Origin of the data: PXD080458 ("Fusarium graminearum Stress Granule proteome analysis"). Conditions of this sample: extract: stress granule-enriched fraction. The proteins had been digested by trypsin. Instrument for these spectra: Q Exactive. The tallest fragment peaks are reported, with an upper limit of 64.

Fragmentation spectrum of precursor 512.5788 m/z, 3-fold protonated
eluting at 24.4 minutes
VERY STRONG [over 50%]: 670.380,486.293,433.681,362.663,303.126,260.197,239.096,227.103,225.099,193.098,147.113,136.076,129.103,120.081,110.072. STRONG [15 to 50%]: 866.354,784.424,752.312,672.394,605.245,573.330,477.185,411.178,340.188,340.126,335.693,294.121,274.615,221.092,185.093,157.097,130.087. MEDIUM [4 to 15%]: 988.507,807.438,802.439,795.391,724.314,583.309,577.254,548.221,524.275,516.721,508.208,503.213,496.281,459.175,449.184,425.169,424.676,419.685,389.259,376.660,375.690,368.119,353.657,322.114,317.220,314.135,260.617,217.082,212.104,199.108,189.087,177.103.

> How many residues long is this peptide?
It has 14 residues.

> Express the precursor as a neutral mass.
Subtract 1.00728 from the m/z and multiply the result by 3: 1534.715 Da.

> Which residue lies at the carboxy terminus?
Lysine, written K.

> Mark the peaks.
147.113 [y1 +K], 260.197 [y2 +L], 486.293 [y4 +PE], 573.330 [y5 +S], 670.380 [y6 +P], 335.693 [y6++], 784.424 [y7 +N], 988.507 [y9 +GF], 225.099 [b2 +HS], 340.126 [b3 +D], 477.185 [b4 +H], 239.096 [b4++], 548.221 [b5 +A], 274.615 [b5++], 605.245 [b6 +G], 303.126 [b6++], 752.312 [b7 +F], 376.660 [b7++], 866.354 [b8 +N], 433.681 [b8++], 129.103 [y1-H2O], 130.087 [y1-NH3], 322.114 [b3-H2O], 459.175 [b4-H2O], 294.121 [b6-H2O++], 424.676 [b8-H2O++], 425.169 [b8-NH3++], 516.721 [b10-H2O++], 724.314 [a7], 157.097 [internal PS-CO], 185.093 [internal PS], 199.108 [internal PE-CO], 212.104 [internal NP], 227.103 [internal PE], 314.135 [internal SPE], 340.188 [internal PEL], 524.275 [internal PSPEL], 110.072 [H immonium], 120.081 [F immonium]

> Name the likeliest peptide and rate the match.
{"HSDHAGFNPSPELK": 0.99}

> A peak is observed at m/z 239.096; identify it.
m/z 239.096 is identified as b4++, representing the first 4 residues (HSDH), charge 2+.

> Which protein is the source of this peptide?
Eukaryotic translation initiation factor 4E type 3 (FUG_LOCUS122233, A0A2H3HRQ1, Gibberella zeae), residues 211 to 224.

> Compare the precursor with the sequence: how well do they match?
The error is -1.2 ppm, given a calculated m/z of 512.5794.

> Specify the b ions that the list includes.
b2, b3, b4, b5, b6, b7 and b8.